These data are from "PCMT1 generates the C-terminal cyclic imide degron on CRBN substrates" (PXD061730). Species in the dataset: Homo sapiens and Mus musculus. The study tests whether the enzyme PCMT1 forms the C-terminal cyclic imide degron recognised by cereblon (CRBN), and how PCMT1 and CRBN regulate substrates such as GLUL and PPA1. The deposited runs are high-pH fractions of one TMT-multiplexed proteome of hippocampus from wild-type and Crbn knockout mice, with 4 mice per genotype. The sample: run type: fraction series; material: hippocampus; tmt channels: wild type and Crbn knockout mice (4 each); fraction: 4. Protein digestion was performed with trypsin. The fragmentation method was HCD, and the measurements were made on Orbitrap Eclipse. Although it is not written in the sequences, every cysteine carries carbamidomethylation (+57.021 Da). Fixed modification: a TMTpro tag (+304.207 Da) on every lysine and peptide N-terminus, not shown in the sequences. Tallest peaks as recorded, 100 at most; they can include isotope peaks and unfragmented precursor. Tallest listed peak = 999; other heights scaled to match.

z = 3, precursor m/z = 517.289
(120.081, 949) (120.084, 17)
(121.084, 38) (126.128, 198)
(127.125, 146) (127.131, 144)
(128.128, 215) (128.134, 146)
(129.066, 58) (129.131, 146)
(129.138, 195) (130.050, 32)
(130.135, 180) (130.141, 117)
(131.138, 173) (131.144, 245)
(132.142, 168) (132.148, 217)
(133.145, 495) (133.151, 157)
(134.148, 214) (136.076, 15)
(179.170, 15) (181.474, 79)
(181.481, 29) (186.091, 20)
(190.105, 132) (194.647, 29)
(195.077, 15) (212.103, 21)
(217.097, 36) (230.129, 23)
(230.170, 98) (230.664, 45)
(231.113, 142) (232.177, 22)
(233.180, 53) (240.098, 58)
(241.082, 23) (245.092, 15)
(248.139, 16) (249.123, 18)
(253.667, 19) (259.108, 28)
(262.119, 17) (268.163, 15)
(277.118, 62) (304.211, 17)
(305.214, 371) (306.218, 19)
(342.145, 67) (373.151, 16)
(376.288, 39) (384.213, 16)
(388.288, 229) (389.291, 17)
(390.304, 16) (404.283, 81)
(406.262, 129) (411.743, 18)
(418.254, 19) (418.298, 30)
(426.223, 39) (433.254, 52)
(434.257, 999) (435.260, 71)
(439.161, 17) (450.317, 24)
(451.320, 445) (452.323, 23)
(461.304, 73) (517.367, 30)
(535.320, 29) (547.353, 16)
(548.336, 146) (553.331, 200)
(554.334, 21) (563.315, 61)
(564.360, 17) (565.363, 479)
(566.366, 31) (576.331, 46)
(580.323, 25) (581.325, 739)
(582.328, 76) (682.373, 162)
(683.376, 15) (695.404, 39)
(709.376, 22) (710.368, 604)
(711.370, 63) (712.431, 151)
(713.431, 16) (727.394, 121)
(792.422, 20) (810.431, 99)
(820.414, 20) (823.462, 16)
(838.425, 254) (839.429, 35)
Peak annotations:
434.26 b1+
120.08 immonium F
581.33 b2+
710.37 b3+
133.15 reporter
565.36 y2+
451.32 y1+
305.21 cleaved tag
838.43 b4+
131.14 reporter
132.15 reporter
128.13 reporter
134.15 reporter
553.33 a2+
126.13 reporter
129.14 reporter
130.14 reporter
131.14 reporter
132.14 reporter
682.37 a3+
133.15 reporter
712.43 y3+
548.34 y2-NH3+
128.13 reporter
129.13 reporter
127.13 reporter
127.13 reporter
406.26 a1+
130.14 reporter
810.43 a4+
582.33 b2+ isotope
435.26 b1+ isotope
711.37 b3+ isotope
277.12 internal FE
563.32 b2-H2O+
695.40 y3-NH3+
121.08 immonium F isotope
839.43 b4+ isotope
566.37 y2+ isotope
259.11 internal FE-H2O
452.32 y1+ isotope
554.33 a2+ isotope
820.41 b4-H2O+
306.22 cleaved tag isotope
249.12 internal FE-CO
262.12 internal FN
547.35 y2-H2O+
823.46 y4-NH3+
713.43 y3+ isotope
683.38 a3+ isotope
Matches:
- EFEQFNK | 0.99
Formula: C59[13C]14H110N12[15N]4O20; Monoisotopic mass: 1548.8433 Da; Cleavages seen: 6 of 6; Protein match: Syndetin (Vps50, Q8CI71); Protein positions: 822-828; Neutral mass: 1548.845 Da; Order not shown by the fragments: none